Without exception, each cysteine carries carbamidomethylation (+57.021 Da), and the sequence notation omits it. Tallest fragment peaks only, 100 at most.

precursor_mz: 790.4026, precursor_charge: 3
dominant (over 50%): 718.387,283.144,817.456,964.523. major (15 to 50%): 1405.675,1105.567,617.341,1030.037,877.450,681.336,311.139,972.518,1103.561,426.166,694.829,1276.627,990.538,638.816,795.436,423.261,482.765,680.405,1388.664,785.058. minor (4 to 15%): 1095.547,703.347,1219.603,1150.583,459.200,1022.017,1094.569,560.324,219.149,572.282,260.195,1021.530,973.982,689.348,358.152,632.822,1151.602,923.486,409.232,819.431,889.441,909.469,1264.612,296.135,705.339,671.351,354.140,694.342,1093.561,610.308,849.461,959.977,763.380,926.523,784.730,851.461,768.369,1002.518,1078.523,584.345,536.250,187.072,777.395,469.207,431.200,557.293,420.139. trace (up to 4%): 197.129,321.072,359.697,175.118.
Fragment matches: y6 at 718.387; a2 at 283.144; y7 at 817.456; y8 at 964.523; b12 at 1405.675; b9 at 1105.567; y5 at 617.341; y18(2+) at 1030.037; b7 at 877.450; b5 at 681.336; b2 at 311.139; y17(2+) at 972.518; y19(2+) at 1103.561; b3 at 426.166; b12-NH3(2+) at 694.829; b11 at 1276.627; b8 at 990.538; b11(2+) at 638.816; y3 at 423.261; y8(2+) at 482.765; b12-NH3 at 1388.664; b12(2+) at 703.347; b10 at 1219.603; y10 at 1150.583; int TGHY at 459.200; y19-H2O(2+) at 1094.569; y4 at 560.324; y2 at 260.195; y18-NH3(2+) at 1021.530; b17(2+) at 973.982; int GHY at 358.152; y11(2+) at 632.822; y7(2+) at 409.232; y11 at 1264.612; int TGH at 296.135; b12-H2O(2+) at 694.342; y9 at 1093.561; b10(2+) at 610.308; a7 at 849.461; precursor-NH3(3+) at 784.730; b13-NH3(2+) at 768.369; int GE at 187.072; int PV at 197.129; y6(2+) at 359.697
First choice: YFDVRPVLDNGEFVTGHYIK, 99%
Error: +0.3 ppm
Intensity explained: 80%
Cleavages seen: 16 of 19
Protein match: Phosphatidylinositol-specific phospholipase C X domain-containing protein (NEZAVI_LOCUS3202, A0A9P0E9C6)
Precursor neutral mass: 2368.186 Da
Order not shown by the fragments: V4-R5, P6-V7, I19-K20

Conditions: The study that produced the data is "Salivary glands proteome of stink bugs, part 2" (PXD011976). The biological source of the sample is Nezara viridula. The sample: material: salivary glands; sex and stage: mature female; extract: soluble protein extract, trypsin digest. Enzymatic digestion was performed using trypsin. Mass spectrometer: Q Exactive Plus.